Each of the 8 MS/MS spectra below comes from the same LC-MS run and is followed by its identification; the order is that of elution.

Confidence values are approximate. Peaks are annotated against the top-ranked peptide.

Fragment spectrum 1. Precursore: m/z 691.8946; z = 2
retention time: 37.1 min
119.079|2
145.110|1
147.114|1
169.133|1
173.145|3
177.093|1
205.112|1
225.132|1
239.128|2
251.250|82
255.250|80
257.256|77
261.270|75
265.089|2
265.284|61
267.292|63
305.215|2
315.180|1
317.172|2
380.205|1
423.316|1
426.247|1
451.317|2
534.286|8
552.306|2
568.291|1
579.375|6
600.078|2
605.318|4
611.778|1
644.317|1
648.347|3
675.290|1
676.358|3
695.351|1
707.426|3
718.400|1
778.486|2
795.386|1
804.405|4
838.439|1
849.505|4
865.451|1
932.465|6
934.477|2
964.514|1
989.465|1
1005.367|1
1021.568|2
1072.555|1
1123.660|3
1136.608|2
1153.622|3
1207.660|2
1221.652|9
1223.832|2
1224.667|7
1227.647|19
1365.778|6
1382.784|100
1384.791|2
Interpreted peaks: cleaved tag = 305.215, y1 = 451.317, b3 = 534.286, y2 = 579.375, b4 = 605.318, b5 = 676.358, y3 = 707.426, y4 = 778.486, b6 = 804.405, y5 = 849.505, b7 = 932.465, y6 = 964.514, y7 = 1021.568, parent = 1382.784
Candidates:
* (tmtpro)-GGDAAQQK(tmtpro) | 0.90
Formula: C46[13C]14H101N13[15N]4O19 | Theoretical neutral mass: 1381.7811 Da | Explained intensity: 21% | Protein match: 3'-5' exoribonuclease 1 (Eri1, A0A3L7IIX3) | Observed mass: 1381.775 Da | Residues whose order the peaks leave open: none

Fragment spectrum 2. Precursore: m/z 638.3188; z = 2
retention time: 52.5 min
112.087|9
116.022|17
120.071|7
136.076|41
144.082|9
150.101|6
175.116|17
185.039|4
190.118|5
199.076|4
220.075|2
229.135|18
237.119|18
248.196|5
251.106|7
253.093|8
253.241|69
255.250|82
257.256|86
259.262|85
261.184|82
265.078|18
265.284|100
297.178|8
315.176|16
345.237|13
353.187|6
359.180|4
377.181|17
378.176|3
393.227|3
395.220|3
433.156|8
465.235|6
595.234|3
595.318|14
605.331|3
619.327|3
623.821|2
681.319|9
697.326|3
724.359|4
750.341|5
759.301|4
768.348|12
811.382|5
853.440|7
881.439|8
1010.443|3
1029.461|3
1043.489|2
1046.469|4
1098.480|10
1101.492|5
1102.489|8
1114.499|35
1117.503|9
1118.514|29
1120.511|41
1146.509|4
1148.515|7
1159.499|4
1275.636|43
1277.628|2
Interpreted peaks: immonium R-NH3 = 112.087, immonium Y = 136.076, y1 = 175.116, y3-NH3 = 378.176, y5 = 595.318, b3 = 681.319, y6 = 724.359, b4-H2O = 750.341, b4 = 768.348, y7 = 811.382, a5 = 853.440, b5 = 881.439
Candidates:
* (tmtpro)-C(cam)SESLYGR | 0.90
Formula: C47[13C]7H87N13[15N]2O18S | Theoretical neutral mass: 1274.6250 Da | Explained intensity: 12% | Protein match: Four and a half LIM domains protein 3 (Fhl3, A0A8C2N326) | Observed mass: 1274.623 Da | Residues whose order the peaks leave open: Y6-G7

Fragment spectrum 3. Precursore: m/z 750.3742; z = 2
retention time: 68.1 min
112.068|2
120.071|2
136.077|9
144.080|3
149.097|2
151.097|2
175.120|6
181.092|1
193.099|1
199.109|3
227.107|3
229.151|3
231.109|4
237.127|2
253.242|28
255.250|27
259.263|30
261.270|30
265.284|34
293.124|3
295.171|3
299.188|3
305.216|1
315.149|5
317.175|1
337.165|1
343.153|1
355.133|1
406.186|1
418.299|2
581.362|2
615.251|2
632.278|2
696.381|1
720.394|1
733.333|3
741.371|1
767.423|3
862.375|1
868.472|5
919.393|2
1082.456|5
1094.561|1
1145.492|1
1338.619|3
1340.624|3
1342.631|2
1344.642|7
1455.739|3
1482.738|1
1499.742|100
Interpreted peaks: immonium Y = 136.077, y1 = 175.120, cleaved tag = 305.216, y3 = 406.186, b1 = 418.299, b2 = 581.362, y5-NH3 = 615.251, y5 = 632.278, y6 = 733.333, parent-H2O^2+ = 741.371, b4 = 767.423, y7 = 862.375, b5 = 868.472, y8 = 919.393, y9 = 1082.456, b7 = 1094.561, parent = 1499.742
Candidates:
* (tmtpro)-IYGETPEAC(cam)R | 0.90
Formula: C58[13C]7H103N15[15N]2O21S | Theoretical neutral mass: 1498.7411 Da | Explained intensity: 39% | Observed mass: 1498.734 Da | Residues whose order the peaks leave open: P6-E7, A8-C9

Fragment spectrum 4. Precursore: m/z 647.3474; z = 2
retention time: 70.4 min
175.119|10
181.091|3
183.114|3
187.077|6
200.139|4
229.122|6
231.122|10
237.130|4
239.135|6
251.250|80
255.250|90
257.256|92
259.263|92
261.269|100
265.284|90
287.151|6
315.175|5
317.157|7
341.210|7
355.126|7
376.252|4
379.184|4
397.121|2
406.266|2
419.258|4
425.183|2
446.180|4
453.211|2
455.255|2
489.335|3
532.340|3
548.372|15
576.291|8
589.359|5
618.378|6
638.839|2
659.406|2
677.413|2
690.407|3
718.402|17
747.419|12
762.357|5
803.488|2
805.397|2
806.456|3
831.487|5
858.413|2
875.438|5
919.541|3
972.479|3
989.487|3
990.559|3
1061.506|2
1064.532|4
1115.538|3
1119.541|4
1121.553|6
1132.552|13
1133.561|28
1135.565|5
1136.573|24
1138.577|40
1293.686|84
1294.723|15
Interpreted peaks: y1 = 175.119, b1 = 419.258, y3-NH3 = 446.180, b2 = 532.340, y4 = 576.291, b3 = 589.359, parent-NH3^2+ = 638.839, a4 = 690.407, b4 = 718.402, y6 = 762.357, a5 = 803.488, b5 = 831.487, y7-NH3 = 858.413, y7 = 875.438, parent = 1293.686
Candidates:
* (tmtpro)-NLGELC(cam)QR | 0.90
Formula: C47[13C]7H93N15[15N]2O17S | Theoretical neutral mass: 1292.6832 Da | Explained intensity: 16% | Observed mass: 1292.680 Da | Residues whose order the peaks leave open: C6-Q7

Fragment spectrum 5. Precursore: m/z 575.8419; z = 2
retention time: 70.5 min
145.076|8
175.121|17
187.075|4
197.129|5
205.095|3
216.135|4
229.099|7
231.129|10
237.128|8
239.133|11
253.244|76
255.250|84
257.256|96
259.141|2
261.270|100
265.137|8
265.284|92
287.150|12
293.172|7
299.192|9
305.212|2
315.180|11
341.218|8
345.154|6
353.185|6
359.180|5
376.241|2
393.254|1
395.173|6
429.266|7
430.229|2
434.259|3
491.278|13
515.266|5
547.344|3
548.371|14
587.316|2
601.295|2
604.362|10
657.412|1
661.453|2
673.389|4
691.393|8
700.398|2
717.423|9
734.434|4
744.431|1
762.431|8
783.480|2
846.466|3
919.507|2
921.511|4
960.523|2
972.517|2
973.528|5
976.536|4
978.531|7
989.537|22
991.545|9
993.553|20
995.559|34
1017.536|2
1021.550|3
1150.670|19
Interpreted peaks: y1 = 175.121, y2-NH3 = 259.141, cleaved tag = 305.212, b1 = 434.259, b2 = 547.344, y6-NH3 = 587.316, b3 = 604.362, b4-H2O = 673.389, b4 = 691.393, y7-NH3 = 700.398, y7 = 717.423, a5 = 734.434, b5-H2O = 744.431, b5 = 762.431, parent = 1150.670
Candidates:
* (tmtpro)-EIGSALTR | 0.90
Formula: C43[13C]7H88N12[15N]2O16 | Theoretical neutral mass: 1149.6678 Da | Explained intensity: 11% | Protein match: Protein MTSS 1 isoform X8 (Mtss1, A0A9J7K083) | Observed mass: 1149.669 Da | Residues whose order the peaks leave open: L6-T7

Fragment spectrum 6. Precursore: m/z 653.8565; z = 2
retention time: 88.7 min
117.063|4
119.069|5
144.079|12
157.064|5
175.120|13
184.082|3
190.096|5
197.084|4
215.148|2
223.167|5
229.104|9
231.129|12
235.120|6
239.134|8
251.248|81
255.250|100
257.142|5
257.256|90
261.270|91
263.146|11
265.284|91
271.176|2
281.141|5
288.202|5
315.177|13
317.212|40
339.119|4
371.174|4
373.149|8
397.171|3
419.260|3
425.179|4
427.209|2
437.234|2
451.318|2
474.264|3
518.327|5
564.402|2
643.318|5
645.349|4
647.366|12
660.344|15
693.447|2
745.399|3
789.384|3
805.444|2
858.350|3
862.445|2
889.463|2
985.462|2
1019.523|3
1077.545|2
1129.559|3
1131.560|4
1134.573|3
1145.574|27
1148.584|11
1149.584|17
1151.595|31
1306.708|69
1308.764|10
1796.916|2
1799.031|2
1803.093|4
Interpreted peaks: y1 = 175.120, y2-NH3 = 271.176, y2 = 288.202, b1 = 419.260, y4 = 474.264, b2 = 518.327, y5-NH3 = 643.318, parent-NH3^2+ = 645.349, b3 = 647.366, y5 = 660.344, y6 = 789.384, b6 = 1019.523, parent = 1306.708
Candidates:
* (tmtpro)-NVEWGEIR | 0.90
Formula: C52[13C]7H92N14[15N]2O17 | Theoretical neutral mass: 1305.7002 Da | Explained intensity: 15% | Observed mass: 1305.698 Da | Residues whose order the peaks leave open: G5-E6

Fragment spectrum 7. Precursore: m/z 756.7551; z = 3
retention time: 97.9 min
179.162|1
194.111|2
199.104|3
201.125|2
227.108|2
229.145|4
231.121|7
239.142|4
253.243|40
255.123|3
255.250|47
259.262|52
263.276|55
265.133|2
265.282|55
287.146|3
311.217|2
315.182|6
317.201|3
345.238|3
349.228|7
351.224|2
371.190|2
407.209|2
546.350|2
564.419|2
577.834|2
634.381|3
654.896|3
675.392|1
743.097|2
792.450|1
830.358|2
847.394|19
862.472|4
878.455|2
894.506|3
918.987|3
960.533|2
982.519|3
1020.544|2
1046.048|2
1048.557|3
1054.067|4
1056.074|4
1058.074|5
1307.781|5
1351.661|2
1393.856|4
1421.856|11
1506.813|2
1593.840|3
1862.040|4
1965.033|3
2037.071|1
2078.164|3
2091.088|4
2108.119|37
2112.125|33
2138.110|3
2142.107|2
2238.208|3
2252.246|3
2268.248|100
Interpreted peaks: y3 = 407.209, b2 = 546.350, b6^2+ = 654.896, b3 = 675.392, y7-NH3 = 830.358, y7 = 847.394, a7 = 1393.856, b7 = 1421.856, y10 = 1506.813, y11 = 1593.840, b11 = 1862.040, parent = 2268.248
Candidates:
* (tmtpro)-QLESNK(tmtpro)IPEVDMTR | 0.90
Formula: C85[13C]14H168N22[15N]4O31S | Theoretical neutral mass: 2267.2441 Da | Explained intensity: 25% | Observed mass: 2267.243 Da | Residues whose order the peaks leave open: Q1-L2, N5-K6, P8-D11, M12-R14

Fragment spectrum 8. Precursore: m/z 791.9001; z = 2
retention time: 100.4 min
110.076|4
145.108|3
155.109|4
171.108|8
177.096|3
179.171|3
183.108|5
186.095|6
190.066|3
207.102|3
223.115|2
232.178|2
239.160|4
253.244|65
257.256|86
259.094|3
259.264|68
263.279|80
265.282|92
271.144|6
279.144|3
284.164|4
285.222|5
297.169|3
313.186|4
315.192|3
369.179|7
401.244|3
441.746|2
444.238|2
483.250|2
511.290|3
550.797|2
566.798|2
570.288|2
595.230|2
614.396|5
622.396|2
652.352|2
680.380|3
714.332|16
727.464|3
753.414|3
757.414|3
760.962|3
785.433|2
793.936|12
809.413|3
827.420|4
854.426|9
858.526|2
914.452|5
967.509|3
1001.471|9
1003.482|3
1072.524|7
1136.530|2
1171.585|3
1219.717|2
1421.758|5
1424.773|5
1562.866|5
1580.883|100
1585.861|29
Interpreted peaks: b3 = 284.164, b5 = 511.290, y6 = 714.332, y7 = 827.420, y8 = 914.452, y9 = 1001.471, y10 = 1072.524, y11 = 1171.585
Candidates:
* (ac)-AAVQVASSLPC(cam)GQPR | 0.90
Formula: C66H111N21O22S | Theoretical neutral mass: 1581.7933 Da | Explained intensity: 7% | Protein match: HEAT repeat-containing protein 6 (Heatr6, A0A8C2L8E4) | Observed mass: 1581.786 Da | Residues whose order the peaks leave open: A1-V3, P10-R15

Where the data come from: Species of origin: Cricetulus griseus. The sample: run type: fraction series; strain: CHO-K1 GS; material: cells; extract: tryptic peptides, high pH reversed-phase fraction; fraction: fraction 2. Enzyme used for proteolysis: trypsin. MS used: timsTOF Pro.